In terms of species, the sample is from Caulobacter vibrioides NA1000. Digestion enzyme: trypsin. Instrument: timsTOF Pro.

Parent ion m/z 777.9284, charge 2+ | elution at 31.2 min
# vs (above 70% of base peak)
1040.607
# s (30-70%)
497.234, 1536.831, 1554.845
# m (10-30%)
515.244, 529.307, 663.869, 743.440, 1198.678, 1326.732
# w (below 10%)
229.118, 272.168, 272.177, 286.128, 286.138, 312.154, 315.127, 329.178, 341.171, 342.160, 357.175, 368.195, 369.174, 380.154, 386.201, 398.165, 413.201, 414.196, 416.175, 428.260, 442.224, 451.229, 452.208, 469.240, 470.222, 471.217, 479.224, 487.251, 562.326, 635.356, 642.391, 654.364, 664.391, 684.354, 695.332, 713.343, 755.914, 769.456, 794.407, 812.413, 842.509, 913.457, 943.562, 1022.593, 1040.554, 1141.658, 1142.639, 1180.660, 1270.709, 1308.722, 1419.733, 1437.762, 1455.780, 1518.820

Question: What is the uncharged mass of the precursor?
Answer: That works out to 1553.842 Da: (m/z − 1.00728) × 2.

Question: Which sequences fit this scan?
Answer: {"VEGAGTPTVTITGVPR": "almost certain"}

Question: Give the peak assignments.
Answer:
229.12,b2
272.17,y2
286.14,b3
315.13,internal EGAG
329.18,a4
357.18,b4
386.20,a5
414.20,b5
428.26,y4
487.25,a6
497.23,b6-18
515.24,b6
529.31,y5
562.33,y11-18^2+
635.36,y13^2+
642.39,y6
663.87,y14^2+
695.33,b8-18
713.34,b8
743.44,y7
794.41,b9-18
812.41,b9
842.51,y8
913.46,b10
943.56,y9
1022.59,y10-18
1040.61,y10
1141.66,y11
1180.66,y12-18
1198.68,y12
1308.72,y14-18
1326.73,y14
1437.76,y15-18
1455.78,y15
1554.85,precursor